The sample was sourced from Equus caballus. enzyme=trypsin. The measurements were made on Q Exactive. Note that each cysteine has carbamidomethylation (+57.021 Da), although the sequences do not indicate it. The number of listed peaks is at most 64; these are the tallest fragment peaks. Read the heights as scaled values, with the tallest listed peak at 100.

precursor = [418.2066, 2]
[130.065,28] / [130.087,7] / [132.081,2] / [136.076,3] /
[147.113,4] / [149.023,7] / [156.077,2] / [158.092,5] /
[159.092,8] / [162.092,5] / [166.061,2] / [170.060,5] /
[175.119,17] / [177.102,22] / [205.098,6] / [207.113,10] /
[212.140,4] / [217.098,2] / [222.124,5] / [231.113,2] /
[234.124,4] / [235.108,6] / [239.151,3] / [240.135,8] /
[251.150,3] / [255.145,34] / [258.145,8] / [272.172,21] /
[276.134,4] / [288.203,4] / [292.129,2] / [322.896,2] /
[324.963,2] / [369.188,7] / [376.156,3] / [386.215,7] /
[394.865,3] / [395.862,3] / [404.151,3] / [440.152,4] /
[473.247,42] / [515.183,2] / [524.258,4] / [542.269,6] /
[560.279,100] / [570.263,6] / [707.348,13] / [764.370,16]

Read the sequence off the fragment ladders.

In neutral form, the 2+ precursor at m/z 418.2066 has a mass of 834.399 Da.

y ions in order from the C-terminus, measured from water plus a proton (19.018):
y1 175.119: +156.101 = R
y2 272.172: +97.053 = P
y3 386.215: +114.043 = N
y4 473.247: +87.032 = S
y5 560.279: +87.032 = S
y6 707.348: +147.069 = F
y7 764.370: +57.022 = G
Interval from the last y ion to the full peptide (MH+): 71.04 = A

The peptide matched here is AGFSSNPR; its mass is calculated as 834.398 Da.

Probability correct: 0.99
Fragment annotation: y1-NH3 at 158.092; y1 at 175.119; int. GF-CO at 177.102; int. GF at 205.098; int. FS-CO at 207.113; int. FS-H2O at 217.098; int. FS at 235.108; y2-NH3 at 255.145; y2 at 272.172; b3 at 276.134; int. GFS at 292.129; y3-NH3 at 369.188; y3 at 386.215; y4 at 473.247; y5-H2O at 542.269; y5 at 560.279; y6 at 707.348; y7 at 764.370